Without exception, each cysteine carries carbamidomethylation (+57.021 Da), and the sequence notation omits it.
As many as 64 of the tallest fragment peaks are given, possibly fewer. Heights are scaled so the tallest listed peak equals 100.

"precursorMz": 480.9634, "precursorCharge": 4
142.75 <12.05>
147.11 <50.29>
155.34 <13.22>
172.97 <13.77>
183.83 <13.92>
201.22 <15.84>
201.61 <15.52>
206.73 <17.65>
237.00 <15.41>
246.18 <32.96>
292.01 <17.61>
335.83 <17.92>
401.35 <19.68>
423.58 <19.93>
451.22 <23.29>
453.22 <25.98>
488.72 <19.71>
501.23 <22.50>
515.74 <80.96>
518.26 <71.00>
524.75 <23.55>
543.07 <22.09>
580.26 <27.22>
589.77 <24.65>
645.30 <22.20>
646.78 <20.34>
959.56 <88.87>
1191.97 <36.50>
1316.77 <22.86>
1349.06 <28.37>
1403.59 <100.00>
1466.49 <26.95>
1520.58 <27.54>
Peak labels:
y1 +K	147.11
y2 +V	246.18
y9^2+	524.75
y11^2+ +DE	646.78
b5	501.23
y8-18^2+	451.22
y9-18^2+	515.74
y10-18^2+	580.26
y12-17	1403.59
First choice: KADGEQDEEEKDDGEVK
Estimated confidence: 90%
Modifications: none
Formula: C76H121N21O37
Calculated mass: 1919.8232 Da
Explained intensity: 38%
Source protein: Cell division cycle and apoptosis regulator protein 1 (Ccar1, Q8CH18)
Protein positions: 604-620
Organism: Mus musculus
Observed mass: 1919.824 Da

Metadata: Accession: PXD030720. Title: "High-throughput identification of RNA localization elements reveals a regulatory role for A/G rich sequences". The sample is from Mus musculus. Experimental condition: material: RNA pull-down eluate from differentiated neuronal cell lysate; extract: desthiobiotinylated RNA affinity purification. Digestion of the proteins employed trypsin. MS/MS acquired on Q Exactive HF. Where isotope peaks gave a fragment's charge, it was converted to its singly charged m/z.